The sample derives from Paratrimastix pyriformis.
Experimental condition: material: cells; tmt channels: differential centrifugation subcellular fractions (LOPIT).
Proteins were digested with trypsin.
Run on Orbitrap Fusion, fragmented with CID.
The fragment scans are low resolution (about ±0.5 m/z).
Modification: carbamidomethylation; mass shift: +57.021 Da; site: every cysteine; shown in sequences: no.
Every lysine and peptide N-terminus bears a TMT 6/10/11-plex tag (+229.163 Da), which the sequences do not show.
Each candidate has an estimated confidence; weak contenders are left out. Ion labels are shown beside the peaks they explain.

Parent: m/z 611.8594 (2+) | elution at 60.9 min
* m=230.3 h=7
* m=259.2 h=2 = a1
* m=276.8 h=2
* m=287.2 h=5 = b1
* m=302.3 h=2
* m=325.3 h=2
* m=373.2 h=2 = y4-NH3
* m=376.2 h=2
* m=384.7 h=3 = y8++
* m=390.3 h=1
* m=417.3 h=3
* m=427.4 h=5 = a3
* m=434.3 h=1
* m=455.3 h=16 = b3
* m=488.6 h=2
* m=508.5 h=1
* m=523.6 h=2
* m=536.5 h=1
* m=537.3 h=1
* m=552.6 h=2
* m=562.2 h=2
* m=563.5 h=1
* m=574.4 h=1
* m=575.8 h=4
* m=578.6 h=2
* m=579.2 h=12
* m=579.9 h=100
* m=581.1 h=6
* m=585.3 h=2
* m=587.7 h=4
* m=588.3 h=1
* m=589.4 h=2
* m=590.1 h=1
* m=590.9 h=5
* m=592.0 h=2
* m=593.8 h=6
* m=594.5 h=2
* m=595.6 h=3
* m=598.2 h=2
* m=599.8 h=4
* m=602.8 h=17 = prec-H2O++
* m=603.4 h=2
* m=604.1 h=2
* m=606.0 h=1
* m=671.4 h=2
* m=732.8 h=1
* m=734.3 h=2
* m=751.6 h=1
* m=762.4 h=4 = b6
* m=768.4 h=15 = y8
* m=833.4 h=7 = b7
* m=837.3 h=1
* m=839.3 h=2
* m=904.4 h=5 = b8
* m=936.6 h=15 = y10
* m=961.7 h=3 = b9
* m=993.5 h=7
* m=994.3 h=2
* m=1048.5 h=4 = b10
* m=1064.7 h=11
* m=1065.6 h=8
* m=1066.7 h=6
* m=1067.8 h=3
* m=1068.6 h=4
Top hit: GPAPPLAAGSR, probability 0.99
Modifications: only the fixed ones
Formula: C51[13C]4H92N15[15N]O15
Theoretical neutral mass: 1221.7033 Da
Precursor mass error: +0.8 ppm
Explained intensity: 30%
Protein: Endonuclease/exonuclease/phosphatase domain-containing protein (PAPYR_6725, A0ABQ8UJ20)
Protein positions: 679-689
Species: Paratrimastix pyriformis
Measured neutral mass: 1221.704 Da
Order taken from the database: P2-A3, P4-L6